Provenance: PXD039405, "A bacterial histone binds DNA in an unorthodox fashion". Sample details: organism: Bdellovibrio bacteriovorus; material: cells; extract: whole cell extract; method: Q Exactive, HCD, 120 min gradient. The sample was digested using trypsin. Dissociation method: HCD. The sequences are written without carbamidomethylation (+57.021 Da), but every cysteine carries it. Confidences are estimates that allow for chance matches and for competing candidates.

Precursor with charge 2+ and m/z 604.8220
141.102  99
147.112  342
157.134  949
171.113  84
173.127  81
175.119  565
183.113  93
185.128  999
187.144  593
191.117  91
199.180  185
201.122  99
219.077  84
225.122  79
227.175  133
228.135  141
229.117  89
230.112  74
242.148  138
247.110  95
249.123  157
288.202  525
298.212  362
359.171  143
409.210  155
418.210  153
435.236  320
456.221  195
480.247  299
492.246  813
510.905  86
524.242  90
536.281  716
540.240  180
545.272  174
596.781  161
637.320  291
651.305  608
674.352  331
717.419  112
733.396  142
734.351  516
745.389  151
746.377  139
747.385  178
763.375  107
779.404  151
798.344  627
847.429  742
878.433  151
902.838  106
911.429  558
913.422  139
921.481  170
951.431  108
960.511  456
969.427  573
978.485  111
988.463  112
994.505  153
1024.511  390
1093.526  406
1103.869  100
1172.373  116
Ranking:
- AIILM[Oxidation]DTPYR, 0.90
- AIIIM[Oxidation]DTPYR, 0.10
Leucine and isoleucine cannot be told apart here.
Modified residues: oxidation on M5 | Calculated monoisotopic mass: 1207.6271 Da | Share of listed intensity explained: 47% | Bonds covered: 7 of 9 | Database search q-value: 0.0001
Annotation (first sequence):
175.12 y(1)
435.24 y(3)
536.28 y(4)
651.31 y(5)
798.34 y(6)
911.43 y(7)
456.22 y(7)++
1024.51 y(8)
185.13 b(2)
298.21 b(3)
418.21 y(3)-NH3
734.35 y(6)-CH4SO
847.43 y(7)-CH4SO
960.51 y(8)-CH4SO
157.13 a(2)